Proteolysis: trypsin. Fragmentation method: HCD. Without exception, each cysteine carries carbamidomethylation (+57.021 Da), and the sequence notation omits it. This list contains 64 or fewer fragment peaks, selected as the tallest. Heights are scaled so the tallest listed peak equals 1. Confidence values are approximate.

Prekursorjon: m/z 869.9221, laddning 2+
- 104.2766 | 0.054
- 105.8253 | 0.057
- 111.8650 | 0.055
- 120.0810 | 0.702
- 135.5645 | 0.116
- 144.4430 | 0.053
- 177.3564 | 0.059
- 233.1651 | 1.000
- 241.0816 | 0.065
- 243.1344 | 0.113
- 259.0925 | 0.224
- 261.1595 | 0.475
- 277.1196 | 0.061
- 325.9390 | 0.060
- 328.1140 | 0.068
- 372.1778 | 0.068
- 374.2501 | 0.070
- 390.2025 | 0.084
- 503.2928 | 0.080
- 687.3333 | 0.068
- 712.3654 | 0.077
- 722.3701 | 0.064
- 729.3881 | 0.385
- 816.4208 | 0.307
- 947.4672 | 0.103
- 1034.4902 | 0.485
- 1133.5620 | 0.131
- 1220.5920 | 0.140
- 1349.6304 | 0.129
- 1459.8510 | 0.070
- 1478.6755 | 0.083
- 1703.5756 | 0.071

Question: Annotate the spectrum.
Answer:
y3: 374.2501
y4: 503.2928
y6: 729.3881
y7: 816.4208
y8: 947.4672
y9: 1034.4902
y10: 1133.5620
y11: 1220.5920
y12: 1349.6304
y13: 1478.6755
b2: 261.1595
b3: 390.2025
y6-NH3: 712.3654
b6-H2O: 687.3333
a2: 233.1651
int(EE-H2O): 241.0816
int(LE): 243.1344
int(EE): 259.0925
int(LEE): 372.1778
imm. F: 120.0810

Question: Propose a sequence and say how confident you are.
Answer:
1. FLEESVSMSPEERAK, probability 99%

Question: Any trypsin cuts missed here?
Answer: Missed cleavage count: 1; located after R13.

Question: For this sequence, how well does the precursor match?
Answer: The theoretical m/z is 869.9195, which gives an error of +3.0 ppm.